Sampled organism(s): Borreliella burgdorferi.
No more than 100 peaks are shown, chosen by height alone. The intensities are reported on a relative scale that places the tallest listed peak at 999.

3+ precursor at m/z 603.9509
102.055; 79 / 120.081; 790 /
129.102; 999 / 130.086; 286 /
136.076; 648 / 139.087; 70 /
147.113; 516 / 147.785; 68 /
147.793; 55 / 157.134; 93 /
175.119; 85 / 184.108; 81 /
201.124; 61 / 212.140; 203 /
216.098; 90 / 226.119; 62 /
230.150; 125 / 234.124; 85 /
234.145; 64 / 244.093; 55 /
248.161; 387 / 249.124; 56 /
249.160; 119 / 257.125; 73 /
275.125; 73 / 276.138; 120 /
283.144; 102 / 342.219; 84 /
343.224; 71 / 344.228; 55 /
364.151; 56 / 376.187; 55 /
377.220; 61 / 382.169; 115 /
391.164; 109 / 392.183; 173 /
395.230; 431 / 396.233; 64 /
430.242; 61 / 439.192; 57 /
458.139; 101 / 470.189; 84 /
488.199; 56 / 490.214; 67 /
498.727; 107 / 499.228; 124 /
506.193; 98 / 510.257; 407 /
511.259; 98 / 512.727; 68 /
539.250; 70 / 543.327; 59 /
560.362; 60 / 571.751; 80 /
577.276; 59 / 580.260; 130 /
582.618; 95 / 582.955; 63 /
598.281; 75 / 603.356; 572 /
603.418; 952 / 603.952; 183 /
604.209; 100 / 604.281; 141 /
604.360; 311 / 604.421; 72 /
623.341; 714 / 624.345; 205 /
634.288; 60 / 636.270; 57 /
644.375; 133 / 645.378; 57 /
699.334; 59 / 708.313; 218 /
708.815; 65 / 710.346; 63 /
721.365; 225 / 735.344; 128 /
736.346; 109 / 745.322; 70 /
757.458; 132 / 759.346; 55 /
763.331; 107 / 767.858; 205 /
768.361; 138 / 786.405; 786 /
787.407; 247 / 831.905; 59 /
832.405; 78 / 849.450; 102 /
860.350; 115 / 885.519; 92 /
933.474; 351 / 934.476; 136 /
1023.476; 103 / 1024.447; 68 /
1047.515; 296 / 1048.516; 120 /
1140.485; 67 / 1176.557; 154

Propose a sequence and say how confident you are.
M(ox)KDDKENFYLDFTK
Confidence: 0.99

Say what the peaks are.
129.102: y(1)-H2O
120.081: F immonium
786.405: y(6)
623.341: y(5)
136.076: Y immonium
147.113: y(1)
395.230: y(3)
510.257: y(4)
248.161: y(2)
933.474: y(7)
1047.515: y(8)
130.086: y(1)-NH3
787.407: y(6) isotope
708.313: b(11)++
624.345: y(5) isotope
767.858: y(12)++
212.140: b(2)-CH4SO
603.952: parent+++
392.183: int YLD
1176.557: y(9)
604.281: parent+++ isotope
768.361: y(12)++ isotope
934.476: y(7) isotope
735.344: a(6)
230.150: y(2)-H2O
276.138: b(2)
1048.516: y(8) isotope
249.160: y(2) isotope
860.350: b(7)-NH3
382.169: b(6)++
736.346: a(6) isotope
391.164: b(3)
763.331: b(6)
506.193: b(4)
511.259: y(4) isotope
582.618: parent-CH4SO+++
216.098: int EN-CO
102.055: E immonium
832.405: y(13)++ isotope
598.281: parent-NH3+++
539.250: int FYLD
745.322: b(6)-H2O
512.727: b(8)++
1024.447: b(8)
708.815: b(11)++ isotope
396.233: y(3) isotope
582.955: parent-CH4SO+++ isotope
710.346: y(11)++
377.220: y(3)-H2O
634.288: b(5)
831.905: y(13)++
699.334: b(6)-CH4SO
439.192: b(7)++
249.124: int FT
488.199: int DDKE
364.151: int DFT
759.346: y(12)-NH3++
376.187: int LDF
244.093: int EN

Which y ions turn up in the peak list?
y1, y2, y3, y4, y5, y6, y7, y8, y9, y11, y12 and y13.

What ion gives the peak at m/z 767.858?
m/z 767.858 is labelled y(12)++, which refers to the last 12 residues (DDKENFYLDFTK), charge 2+.

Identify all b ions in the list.
b2, b3, b4, b5, b6, b7, b8 and b11.

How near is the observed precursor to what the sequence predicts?
The theoretical value, m/z 603.9503, yields a relative error of +1.0 ppm.